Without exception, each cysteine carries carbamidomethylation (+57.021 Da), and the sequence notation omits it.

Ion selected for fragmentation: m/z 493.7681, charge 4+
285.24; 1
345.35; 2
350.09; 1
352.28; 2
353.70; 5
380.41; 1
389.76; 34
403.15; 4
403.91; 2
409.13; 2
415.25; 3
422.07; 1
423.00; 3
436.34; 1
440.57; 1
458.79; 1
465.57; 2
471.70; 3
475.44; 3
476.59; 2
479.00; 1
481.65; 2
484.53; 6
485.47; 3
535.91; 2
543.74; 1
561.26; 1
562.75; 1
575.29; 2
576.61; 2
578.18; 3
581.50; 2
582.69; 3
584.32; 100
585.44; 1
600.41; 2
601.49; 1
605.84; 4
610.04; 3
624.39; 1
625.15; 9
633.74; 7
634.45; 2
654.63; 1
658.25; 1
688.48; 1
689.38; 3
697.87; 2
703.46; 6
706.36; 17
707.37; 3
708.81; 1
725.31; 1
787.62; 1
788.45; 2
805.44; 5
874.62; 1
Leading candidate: VGGSNYQVPVEVR[Label:13C(6)15N(4)]PER[Label:13C(6)15N(4)]R[Label:13C(6)15N(4)]
P(correct): 0.99
Calculated mass: 1971.0429 Da
Bonds covered: 4 of 16
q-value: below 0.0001
Matched peaks: y9^2 = 584.32 | y9^3 = 389.76 | b7 = 706.36 | y16^3 or y10-H2O^2 = 625.15 | b8 = 805.44 | b7 13C = 707.37 | b6 = 578.18 | b5 = 415.25 | y11^2 = 697.87 | b8-NH3 = 788.45

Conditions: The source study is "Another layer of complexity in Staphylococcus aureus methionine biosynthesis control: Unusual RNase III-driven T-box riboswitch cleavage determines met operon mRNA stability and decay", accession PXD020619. Sample species: Staphylococcus aureus subsp. aureus str. Newman. Proteolytic enzyme: trypsin. Fragmentation = CID. The fragment scans are low resolution (about ±0.5 m/z).